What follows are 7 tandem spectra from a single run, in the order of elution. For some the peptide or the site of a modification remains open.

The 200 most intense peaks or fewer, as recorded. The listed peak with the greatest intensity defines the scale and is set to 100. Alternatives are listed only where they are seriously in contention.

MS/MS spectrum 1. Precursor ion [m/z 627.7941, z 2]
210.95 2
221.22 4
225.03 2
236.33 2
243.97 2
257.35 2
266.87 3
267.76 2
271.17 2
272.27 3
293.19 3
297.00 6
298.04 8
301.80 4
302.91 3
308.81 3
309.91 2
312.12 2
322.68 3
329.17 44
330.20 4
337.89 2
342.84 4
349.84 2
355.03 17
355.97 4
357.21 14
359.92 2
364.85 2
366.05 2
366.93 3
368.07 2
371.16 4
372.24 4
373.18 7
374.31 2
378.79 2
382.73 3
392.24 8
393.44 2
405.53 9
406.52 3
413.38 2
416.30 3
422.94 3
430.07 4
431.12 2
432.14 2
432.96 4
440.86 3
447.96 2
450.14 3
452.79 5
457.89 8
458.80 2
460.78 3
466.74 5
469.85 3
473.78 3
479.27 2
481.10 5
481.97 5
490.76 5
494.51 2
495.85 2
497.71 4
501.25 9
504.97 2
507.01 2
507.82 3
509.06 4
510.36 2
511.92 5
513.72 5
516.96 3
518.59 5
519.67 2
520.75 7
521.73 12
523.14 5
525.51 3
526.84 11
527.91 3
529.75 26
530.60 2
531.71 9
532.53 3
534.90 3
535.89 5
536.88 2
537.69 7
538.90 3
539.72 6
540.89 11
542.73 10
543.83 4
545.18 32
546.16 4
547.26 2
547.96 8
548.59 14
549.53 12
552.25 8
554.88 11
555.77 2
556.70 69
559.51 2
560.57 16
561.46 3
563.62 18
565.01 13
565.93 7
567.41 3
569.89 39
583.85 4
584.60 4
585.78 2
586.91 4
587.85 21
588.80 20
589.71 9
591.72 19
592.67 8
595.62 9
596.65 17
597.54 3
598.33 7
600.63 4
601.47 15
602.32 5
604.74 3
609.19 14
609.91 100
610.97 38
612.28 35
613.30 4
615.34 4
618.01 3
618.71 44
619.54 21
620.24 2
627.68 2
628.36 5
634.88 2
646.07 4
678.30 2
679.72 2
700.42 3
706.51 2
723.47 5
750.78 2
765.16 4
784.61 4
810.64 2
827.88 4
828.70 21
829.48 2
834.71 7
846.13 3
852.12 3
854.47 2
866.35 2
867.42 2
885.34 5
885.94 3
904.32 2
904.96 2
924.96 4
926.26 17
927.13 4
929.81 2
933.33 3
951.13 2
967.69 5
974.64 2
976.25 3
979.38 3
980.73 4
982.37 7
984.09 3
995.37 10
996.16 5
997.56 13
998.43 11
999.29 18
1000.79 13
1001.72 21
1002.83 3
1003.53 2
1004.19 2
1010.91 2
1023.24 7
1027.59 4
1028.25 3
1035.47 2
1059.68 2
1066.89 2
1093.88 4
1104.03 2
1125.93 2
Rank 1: (+304.21)-SHT(+79.97)SEGPR (0.60); else (+304.21)-S(+79.97)HTSEGPR (0.30); else (+304.21)-SHTS(+79.97)EGPR (0.05)
Neutral mass: 1253.574 Da
Peak assignments for the leading candidate: y2 (272.27); y3 (329.17); b1 (392.24); b1 13C (393.44); a2 (501.25); b7(2+) (540.89); y5 (545.18); y5 13C (546.16); b3-98 (612.28); b3-98 13C (613.30); p-18(2+) (618.71); b6-98 (885.34); b5 (926.26); b5 13C (927.13); b7-98 (982.37)

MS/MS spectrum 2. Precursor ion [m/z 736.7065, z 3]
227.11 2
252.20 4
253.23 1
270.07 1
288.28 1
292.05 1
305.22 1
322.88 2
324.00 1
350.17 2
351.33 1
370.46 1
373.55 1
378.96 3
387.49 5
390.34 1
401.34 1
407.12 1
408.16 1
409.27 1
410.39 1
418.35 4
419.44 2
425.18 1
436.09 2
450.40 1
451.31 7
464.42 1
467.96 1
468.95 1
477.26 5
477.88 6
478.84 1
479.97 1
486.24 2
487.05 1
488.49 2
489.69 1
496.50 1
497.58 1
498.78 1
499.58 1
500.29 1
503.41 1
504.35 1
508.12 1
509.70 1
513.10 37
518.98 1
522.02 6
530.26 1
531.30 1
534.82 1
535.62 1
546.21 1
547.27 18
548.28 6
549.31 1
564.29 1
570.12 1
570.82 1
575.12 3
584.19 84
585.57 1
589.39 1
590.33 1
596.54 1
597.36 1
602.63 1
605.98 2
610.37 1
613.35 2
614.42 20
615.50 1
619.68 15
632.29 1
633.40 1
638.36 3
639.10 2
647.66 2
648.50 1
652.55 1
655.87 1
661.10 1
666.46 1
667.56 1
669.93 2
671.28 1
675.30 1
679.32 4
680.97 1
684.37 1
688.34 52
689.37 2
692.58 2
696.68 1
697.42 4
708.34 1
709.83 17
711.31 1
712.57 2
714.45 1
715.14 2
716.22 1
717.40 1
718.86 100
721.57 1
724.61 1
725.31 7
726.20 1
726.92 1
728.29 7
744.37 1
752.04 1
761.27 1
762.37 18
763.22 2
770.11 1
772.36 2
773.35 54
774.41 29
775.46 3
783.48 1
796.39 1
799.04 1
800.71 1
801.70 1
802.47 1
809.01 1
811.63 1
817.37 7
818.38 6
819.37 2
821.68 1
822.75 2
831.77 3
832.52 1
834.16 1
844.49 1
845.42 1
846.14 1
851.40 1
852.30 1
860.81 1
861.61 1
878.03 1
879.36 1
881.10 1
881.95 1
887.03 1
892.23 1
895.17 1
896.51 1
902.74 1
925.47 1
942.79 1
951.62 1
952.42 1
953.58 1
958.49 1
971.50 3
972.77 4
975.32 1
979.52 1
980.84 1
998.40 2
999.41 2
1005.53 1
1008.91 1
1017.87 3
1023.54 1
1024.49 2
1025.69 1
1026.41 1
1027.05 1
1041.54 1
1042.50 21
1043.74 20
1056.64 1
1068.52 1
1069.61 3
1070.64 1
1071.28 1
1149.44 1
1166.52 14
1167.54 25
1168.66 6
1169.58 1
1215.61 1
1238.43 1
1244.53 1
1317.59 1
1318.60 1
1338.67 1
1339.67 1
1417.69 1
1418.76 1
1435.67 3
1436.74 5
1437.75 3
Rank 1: (+304.21)-NQPEPTAPAT(+79.97)PMTSLLR (0.99)
Share of listed intensity explained: 35%; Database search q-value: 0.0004; Neutral mass: 2207.098 Da
Peak assignments: b2 (547.27); b2 13C (548.28); y10(2+) (584.19); y11(2+) (619.68); y13-17(2+) or y13-18(2+) (709.83); b4 (773.35); b4 13C (774.41); y7 (817.37); b7-18 (1024.49); b7-18 13C (1025.69); b7 (1042.50); y9 (1069.61); y9 13C (1070.64); y10 (1166.52); y13 (1435.67)

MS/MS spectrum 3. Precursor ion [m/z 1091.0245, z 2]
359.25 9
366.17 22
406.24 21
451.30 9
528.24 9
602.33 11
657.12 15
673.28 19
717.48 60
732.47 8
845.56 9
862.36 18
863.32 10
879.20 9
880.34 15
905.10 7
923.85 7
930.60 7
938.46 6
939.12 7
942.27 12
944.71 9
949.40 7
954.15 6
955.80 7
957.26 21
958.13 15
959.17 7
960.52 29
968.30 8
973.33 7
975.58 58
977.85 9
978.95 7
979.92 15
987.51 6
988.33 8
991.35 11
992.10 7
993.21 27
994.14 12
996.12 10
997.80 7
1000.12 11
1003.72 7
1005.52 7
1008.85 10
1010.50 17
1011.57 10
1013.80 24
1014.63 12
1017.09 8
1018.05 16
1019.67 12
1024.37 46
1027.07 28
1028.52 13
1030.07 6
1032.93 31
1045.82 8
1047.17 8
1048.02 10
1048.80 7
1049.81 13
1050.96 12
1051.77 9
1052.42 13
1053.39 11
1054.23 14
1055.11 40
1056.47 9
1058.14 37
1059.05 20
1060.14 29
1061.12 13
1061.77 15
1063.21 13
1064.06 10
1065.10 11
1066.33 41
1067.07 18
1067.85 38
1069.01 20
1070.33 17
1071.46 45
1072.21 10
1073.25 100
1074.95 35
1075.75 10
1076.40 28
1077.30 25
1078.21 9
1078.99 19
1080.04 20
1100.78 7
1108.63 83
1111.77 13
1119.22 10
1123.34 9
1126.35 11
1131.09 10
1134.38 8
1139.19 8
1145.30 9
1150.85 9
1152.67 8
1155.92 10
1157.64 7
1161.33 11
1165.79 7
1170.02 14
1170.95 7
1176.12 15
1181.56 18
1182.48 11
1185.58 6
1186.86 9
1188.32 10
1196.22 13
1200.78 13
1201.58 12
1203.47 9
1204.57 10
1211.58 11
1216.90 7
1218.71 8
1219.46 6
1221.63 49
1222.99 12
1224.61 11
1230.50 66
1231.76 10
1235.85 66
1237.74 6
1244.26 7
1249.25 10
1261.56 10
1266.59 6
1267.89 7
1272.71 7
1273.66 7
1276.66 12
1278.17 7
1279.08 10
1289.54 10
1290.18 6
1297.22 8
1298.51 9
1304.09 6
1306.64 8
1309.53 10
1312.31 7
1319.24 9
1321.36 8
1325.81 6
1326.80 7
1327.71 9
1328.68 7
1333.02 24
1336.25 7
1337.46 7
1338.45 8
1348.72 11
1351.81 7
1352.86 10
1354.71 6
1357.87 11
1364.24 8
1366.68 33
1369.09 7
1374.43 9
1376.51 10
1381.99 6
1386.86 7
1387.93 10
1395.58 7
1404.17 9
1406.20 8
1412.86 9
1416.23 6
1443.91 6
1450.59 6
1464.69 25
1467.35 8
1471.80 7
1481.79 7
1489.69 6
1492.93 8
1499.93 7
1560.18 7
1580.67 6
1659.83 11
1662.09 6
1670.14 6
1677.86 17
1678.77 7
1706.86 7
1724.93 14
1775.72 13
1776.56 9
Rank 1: (+304.21)-TPVDYIDLPYSSS(+79.97)PSR (0.55); else (+304.21)-TPVDYIDLPYS(+79.97)SSPSR (0.20); else (+304.21)-TPVDYIDLPYSS(+79.97)SPSR (0.20); else (+304.21)-TPVDYIDLPYSSSPS(+79.97)R (0.05)
Neutral mass: 2180.034 Da
Peak assignments for the leading candidate: y3 (359.25); b1 (406.24); b3 or y6-98 (602.33); b4 (717.48); y8-98 or b5-18 (862.36); b5 (880.34); y8 (960.52); y9-98 or b6-18 (975.58); y9 (1073.25); b7 (1108.63); b8 (1221.63); y12-98 (1366.68); y12 (1464.69); y14-98 (1580.67); y15-98 (1677.86); b13-98 (1724.93); y15 (1775.72); y15 13C (1776.56)

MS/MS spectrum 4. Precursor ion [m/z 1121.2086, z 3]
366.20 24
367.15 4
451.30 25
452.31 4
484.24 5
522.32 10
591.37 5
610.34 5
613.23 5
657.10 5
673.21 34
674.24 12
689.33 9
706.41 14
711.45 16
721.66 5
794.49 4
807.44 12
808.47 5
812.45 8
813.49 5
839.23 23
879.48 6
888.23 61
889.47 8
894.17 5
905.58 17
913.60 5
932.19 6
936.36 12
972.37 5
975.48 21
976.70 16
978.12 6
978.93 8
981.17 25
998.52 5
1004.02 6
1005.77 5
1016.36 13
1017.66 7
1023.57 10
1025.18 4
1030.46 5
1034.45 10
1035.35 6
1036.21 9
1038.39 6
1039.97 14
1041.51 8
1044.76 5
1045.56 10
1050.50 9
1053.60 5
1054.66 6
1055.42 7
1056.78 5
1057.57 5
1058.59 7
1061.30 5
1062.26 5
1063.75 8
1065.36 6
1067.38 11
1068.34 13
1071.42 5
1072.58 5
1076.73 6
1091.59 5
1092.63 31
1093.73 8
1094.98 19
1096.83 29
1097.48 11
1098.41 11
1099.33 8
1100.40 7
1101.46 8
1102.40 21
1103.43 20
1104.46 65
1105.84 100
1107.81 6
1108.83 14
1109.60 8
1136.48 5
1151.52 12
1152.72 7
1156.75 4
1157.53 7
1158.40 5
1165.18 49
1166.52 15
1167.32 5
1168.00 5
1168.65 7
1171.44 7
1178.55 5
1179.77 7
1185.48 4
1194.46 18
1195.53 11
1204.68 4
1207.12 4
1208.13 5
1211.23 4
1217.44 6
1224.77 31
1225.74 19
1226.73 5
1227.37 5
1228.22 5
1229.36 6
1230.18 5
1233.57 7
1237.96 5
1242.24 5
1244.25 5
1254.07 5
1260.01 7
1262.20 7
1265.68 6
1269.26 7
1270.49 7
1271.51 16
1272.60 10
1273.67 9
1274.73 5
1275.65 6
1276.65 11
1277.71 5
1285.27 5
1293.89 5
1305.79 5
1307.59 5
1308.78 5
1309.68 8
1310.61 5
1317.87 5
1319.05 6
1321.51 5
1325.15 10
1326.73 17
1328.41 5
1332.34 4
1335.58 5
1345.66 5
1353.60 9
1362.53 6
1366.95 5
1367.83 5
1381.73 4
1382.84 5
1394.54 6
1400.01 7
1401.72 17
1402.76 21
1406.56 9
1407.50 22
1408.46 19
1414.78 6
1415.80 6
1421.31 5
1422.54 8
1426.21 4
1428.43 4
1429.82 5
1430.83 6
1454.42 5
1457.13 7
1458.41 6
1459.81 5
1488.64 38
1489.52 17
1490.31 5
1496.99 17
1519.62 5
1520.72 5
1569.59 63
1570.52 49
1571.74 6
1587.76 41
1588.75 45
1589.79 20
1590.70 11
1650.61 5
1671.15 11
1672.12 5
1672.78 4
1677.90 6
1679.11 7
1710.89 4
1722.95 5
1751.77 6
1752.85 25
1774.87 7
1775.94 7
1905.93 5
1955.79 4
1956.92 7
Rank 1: (+304.21)-GSYVTYEPAEGEPSAILQMETDS(+79.97)AK(+304.21) (0.90); else (+304.21)-GSYVTYEPAEGEPSAILQMET(+79.97)DSAK(+304.21) (0.05)
Share of listed intensity explained: 24%; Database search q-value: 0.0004; Neutral mass: 3360.604 Da
Peak assignments for the leading candidate: y1 (451.30); y1 13C (452.31); y2 (522.32); y3-98 (591.37); y3 (689.33); y4-98 (706.41); b4 or y10-98(2+) (711.45); y5-98 (807.44); y5-98 13C (808.47); b5 (812.45); b5 13C (813.49); y12(2+) or y13-98(2+) (839.23); y13(2+) (888.23); b6 (975.48); b16(2+) (978.93); y15(2+) (981.17); y6-18 (1016.36); y6 (1034.45); y6 13C (1035.35); y16(2+) (1045.56); b7 (1104.46); y19(2+) (1194.46); b10 (1401.72); y9 (1406.56); y23(2+) (1457.13); y10 (1519.62); y10 13C (1520.72); b12 (1587.76); b12 13C (1588.75); y13 (1774.87); y13 13C (1775.94)

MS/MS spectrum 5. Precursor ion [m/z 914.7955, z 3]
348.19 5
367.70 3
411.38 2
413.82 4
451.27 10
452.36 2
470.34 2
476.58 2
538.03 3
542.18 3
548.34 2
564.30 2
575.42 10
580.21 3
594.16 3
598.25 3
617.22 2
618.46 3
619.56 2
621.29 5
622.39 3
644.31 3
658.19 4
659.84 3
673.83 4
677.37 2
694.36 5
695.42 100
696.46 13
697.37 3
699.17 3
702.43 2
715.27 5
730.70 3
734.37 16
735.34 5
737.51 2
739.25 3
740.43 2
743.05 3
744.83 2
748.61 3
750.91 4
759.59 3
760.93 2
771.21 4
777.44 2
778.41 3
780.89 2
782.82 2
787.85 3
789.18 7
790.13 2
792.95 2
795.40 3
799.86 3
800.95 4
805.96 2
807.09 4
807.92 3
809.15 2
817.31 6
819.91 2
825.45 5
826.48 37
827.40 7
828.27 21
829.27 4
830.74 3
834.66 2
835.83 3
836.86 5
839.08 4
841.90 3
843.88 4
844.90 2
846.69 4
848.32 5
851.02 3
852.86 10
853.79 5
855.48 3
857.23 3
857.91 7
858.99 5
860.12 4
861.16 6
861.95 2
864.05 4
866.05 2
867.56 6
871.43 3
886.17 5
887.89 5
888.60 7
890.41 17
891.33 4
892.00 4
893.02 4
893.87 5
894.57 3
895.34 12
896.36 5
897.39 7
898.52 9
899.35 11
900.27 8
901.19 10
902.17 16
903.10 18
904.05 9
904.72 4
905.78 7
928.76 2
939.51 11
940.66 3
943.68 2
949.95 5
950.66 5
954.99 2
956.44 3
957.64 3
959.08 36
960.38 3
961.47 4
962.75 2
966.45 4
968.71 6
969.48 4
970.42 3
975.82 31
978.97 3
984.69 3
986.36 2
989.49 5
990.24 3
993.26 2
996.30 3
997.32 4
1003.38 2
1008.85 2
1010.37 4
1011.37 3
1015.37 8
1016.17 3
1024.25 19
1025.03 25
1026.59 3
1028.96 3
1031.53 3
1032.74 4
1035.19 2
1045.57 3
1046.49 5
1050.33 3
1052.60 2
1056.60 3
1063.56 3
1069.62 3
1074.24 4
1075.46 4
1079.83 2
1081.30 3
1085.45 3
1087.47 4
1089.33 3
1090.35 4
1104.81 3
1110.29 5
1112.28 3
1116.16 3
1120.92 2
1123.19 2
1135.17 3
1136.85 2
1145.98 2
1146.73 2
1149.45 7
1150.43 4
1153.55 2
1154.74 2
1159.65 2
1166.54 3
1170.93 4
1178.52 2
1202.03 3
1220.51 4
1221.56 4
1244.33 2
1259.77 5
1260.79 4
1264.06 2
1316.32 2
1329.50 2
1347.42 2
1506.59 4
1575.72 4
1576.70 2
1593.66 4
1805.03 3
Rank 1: (+304.21)-ST(+79.97)AALSGDTASC(+57.02)SPIIMPFK(+304.21) (0.60); else (+304.21)-S(+79.97)TAALSGDTASC(+57.02)SPIIMPFK(+304.21) (0.35)
Neutral mass: 2741.365 Da
Peak assignments for the leading candidate: y1 (451.27); y1 13C (452.36); y7(2+) (575.42); b3 (644.31); y3 (695.42); y3 13C (696.46); b4 (715.27); y4 (826.48); y4 13C (827.40); y12(2+) or b5 (828.27); b15(2+) (902.17); y5 (939.51); y5 13C (940.66); b16(2+) (959.08); b17-98(2+) (975.82); b8-98 (989.49); b17-18(2+) (1015.37); b18-98(2+) or b17(2+) (1024.25); y6 (1052.60); b8 (1087.47); b12 (1506.59); b13 (1593.66)

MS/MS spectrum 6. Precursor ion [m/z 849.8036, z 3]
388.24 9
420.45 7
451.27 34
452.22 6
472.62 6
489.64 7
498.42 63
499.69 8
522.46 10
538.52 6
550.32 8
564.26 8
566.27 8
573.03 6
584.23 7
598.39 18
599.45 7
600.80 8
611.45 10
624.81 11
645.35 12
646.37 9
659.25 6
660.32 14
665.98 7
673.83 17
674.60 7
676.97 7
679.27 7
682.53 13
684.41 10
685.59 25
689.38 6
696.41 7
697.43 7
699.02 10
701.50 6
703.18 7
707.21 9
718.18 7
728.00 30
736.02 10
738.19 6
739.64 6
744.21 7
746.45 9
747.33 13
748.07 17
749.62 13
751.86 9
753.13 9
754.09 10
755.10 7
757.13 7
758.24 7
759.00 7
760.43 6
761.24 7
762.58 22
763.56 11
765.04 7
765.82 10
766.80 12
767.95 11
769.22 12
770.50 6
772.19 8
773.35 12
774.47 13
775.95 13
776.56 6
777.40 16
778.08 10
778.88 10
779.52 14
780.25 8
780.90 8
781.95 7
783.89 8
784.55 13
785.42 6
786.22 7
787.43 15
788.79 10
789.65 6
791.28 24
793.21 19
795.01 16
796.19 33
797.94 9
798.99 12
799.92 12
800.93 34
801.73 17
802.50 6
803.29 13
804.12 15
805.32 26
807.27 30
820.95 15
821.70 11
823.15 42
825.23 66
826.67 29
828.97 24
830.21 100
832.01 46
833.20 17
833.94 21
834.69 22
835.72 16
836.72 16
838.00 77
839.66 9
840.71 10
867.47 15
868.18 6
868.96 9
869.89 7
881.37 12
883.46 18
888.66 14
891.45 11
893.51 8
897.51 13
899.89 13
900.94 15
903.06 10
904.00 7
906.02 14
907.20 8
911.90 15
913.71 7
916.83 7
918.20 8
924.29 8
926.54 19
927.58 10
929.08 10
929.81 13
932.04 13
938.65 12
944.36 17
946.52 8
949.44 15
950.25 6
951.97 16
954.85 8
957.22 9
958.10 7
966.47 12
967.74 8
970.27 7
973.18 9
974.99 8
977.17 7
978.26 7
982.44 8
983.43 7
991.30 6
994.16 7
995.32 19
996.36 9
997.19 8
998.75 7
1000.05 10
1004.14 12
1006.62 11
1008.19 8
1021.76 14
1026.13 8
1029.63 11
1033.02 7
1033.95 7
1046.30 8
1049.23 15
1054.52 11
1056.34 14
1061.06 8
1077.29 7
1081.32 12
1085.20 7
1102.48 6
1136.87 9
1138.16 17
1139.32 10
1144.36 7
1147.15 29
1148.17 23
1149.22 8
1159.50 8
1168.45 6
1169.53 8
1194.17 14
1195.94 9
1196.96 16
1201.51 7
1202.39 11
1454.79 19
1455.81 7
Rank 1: (+304.21)-ALRPPSS(+79.97)PGVFGALQSFK(+304.21) (0.65); else (+304.21)-ALRPPS(+79.97)SPGVFGALQSFK(+304.21) (0.30)
Neutral mass: 2546.389 Da
Peak assignments for the leading candidate: y1 (451.27); y1 13C (452.22); b7-98(2+) (498.42); y2 (598.39); y2 13C (599.45); b10-98(2+) or b9(2+) (624.81); b3 (645.35); b10(2+) (673.83); y11(2+) (728.00); b11(2+) (747.33); b13-98(2+) or y12-98(2+) (762.58); b12(2+) (775.95); y5 or b6 (926.54); b15(2+) (932.04); y15(2+) (951.97); b17-98(2+) (1000.05); b17(2+) (1049.23); y7 (1054.52); y11 (1454.79); y11 13C (1455.81)

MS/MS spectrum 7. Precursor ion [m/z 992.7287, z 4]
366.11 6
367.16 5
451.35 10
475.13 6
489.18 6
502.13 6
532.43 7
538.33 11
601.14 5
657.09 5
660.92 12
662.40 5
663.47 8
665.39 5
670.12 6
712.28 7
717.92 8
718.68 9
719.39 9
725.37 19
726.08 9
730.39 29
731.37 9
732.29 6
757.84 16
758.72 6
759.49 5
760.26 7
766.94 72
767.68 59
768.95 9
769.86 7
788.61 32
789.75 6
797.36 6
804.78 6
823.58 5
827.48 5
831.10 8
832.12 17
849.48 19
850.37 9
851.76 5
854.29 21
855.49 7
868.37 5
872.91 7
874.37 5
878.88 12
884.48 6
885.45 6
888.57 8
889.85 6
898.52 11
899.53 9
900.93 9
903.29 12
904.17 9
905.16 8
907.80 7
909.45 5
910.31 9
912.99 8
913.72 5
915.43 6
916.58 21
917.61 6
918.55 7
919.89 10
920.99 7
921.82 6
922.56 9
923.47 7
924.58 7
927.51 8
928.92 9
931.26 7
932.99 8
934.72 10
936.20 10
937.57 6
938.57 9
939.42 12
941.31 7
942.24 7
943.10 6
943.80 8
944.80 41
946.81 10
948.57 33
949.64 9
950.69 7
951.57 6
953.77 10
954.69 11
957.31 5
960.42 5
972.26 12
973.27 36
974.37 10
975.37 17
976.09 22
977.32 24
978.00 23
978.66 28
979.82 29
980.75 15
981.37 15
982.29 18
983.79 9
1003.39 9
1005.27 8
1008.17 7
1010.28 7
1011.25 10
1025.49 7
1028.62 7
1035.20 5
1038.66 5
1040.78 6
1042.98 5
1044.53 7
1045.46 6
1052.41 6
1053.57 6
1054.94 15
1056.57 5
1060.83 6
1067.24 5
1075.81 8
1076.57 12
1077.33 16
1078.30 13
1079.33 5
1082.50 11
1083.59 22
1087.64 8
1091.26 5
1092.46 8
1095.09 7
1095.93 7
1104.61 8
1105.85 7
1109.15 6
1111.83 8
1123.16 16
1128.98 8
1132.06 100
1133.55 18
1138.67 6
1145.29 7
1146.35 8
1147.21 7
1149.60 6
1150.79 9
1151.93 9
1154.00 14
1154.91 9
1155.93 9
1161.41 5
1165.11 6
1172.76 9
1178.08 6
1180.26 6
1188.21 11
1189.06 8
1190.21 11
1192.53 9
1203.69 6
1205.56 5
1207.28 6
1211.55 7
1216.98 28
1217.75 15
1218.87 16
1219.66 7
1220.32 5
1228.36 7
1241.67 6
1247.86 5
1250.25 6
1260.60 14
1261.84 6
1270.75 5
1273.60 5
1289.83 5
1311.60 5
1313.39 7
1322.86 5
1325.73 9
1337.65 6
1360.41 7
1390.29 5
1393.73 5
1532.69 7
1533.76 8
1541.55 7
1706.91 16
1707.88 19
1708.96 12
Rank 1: (+304.21)-QVMSVVQDEESGLPFEAGVEPPSPAS(+79.97)PDSVTELR (0.45); else (+304.21)-QVMSVVQDEESGLPFEAGVEPPS(+79.97)PASPDSVTELR (0.30); else (+304.21)-QVMSVVQDEESGLPFEAGVEPPSPASPDS(+79.97)VTELR (0.10)
Neutral mass: 3966.886 Da
Peak assignments for the leading candidate: b2 (532.43); b3 (663.47); y14(2+) (766.94); b5 (849.48); b5 13C (850.37); y8-18 (898.52); y17(2+) (909.45); y8 (916.58); y8 13C (917.61); y18(2+) (944.80); b6 (948.57); b6 13C (949.64); y10-98 (1056.57); y9 (1083.59); b18(2+) (1104.61); y22(2+) (1188.21); b20(2+) (1218.87); y13-98 (1337.65); y14 (1532.69); b13 (1706.91); b13 13C (1707.88)

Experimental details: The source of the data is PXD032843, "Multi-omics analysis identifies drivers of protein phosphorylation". The biological material was derived from Mus musculus. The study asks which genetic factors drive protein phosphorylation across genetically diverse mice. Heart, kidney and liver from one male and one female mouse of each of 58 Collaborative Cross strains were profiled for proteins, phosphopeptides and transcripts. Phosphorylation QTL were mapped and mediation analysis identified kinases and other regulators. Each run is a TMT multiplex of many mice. Sample conditions: strain: Collaborative Cross strains (mixed in multiplex); material: kidney; treatment: fasted 6 hours; extract: Fe-NTA phosphopeptide enrichment; multiplexed samples: male and female mice of 58 Collaborative Cross strains plus pooled reference. Digested with trypsin. Fragment ions were generated by CID. Fragment m/z values are accurate only to about 0.5.